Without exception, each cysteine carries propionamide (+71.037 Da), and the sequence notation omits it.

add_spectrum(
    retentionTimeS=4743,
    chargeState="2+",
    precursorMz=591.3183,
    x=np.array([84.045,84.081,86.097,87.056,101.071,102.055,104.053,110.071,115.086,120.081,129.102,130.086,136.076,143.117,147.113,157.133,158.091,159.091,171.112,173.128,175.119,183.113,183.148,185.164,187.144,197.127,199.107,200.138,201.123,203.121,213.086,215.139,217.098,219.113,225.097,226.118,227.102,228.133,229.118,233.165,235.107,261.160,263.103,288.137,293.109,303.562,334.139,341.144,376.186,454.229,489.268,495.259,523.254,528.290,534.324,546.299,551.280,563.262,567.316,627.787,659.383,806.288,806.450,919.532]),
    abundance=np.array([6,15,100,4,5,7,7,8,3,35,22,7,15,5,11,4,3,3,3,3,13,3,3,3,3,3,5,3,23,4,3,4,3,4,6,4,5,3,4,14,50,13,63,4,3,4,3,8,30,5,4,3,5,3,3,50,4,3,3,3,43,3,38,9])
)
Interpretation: DFLFLGTNVR (prob. 0.99)
PTMs: none; Calculated monoisotopic mass: 1180.6241 Da; Error: -1.7 ppm; Cleavages seen: 5 of 9; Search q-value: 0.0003; Protein's organism: Bos taurus; Observed mass: 1180.622 Da; Residues the ladder does not order: D1-F2, G6-V9
Fragment matches: 86.097: L/I immonium | 263.103: b2 | 546.299: y5 | 235.107: a2 | 659.383: y6 | 806.450: y7 | 120.081: F immonium | 376.186: b3 | 233.165: int FL-CO | 175.119: y1 | 261.160: int FL | 919.532: y8 | 523.254: b4 | 143.117: int LG-CO | 87.056: N immonium | 171.112: int LG | 158.091: y1-NH3 | 495.259: a4 | 528.290: y5-H2O

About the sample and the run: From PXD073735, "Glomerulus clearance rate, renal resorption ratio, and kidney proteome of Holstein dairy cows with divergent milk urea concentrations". Species: Bos taurus. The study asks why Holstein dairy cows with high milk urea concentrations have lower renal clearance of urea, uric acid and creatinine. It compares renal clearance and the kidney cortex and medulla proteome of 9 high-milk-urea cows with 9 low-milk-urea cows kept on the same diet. Recorded for this sample: strain: German Holstein; material: kidney cortex and medulla; medium: total mixed ration, 15% crude protein. Enzyme used for proteolysis: trypsin. Spectrometer: Q Exactive HF.